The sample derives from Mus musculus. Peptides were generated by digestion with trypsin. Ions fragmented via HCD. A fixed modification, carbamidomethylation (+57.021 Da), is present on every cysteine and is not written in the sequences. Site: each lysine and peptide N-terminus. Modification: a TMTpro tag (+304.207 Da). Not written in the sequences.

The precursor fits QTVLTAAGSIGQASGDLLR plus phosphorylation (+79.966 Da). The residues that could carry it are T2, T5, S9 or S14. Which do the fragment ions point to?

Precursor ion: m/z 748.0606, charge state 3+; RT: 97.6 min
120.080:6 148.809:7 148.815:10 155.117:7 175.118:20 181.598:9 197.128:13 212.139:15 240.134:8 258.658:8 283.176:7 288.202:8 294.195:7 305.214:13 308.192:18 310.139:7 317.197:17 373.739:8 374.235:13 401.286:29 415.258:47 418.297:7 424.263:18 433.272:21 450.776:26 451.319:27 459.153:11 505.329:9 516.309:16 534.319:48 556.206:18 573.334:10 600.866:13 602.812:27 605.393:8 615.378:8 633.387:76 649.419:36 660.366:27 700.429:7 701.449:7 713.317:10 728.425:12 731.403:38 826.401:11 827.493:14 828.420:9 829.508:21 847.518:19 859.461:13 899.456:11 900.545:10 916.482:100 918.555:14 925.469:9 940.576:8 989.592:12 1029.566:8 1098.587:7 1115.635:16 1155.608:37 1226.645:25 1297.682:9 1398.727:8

Ion(s) b5 at 847.518, b6 at 918.555 and b7 at 989.592: match for S9, no match for T5. The signal assigned to y6 at 660.366, y7 at 731.403 and y9 at 916.482 is compatible with S9 and not with S14. The fragment evidence, b2 at 534.319, b3 at 633.387 and b5 at 847.518, agrees with S9 but not with T2. The site is S9: QTVLTAAGS[+79.9663]IGQASGDLLR.

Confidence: secure
Marked peaks:
m/z 175.118: y1
m/z 288.202: y2
m/z 401.286: y3
m/z 516.309: y4
m/z 258.658: y4(2+)
m/z 573.334: y5
m/z 660.366: y6
m/z 731.403: y7
m/z 859.461: y8
m/z 916.482: y9
m/z 1029.566: y10
m/z 433.272: b1
m/z 534.319: b2
m/z 633.387: b3
m/z 847.518: b5
m/z 918.555: b6
m/z 989.592: b7
m/z 899.456: y9-NH3
m/z 1098.587: y11-H3PO4
m/z 1155.608: y12-H3PO4
m/z 1226.645: y13-H3PO4
m/z 1297.682: y14-H3PO4
m/z 1398.727: y15-H3PO4
m/z 615.378: b3-H2O
m/z 829.508: b5-H2O
m/z 900.545: b6-H2O
m/z 1115.635: b9-H3PO4
m/z 605.393: a3
m/z 305.214: intact tag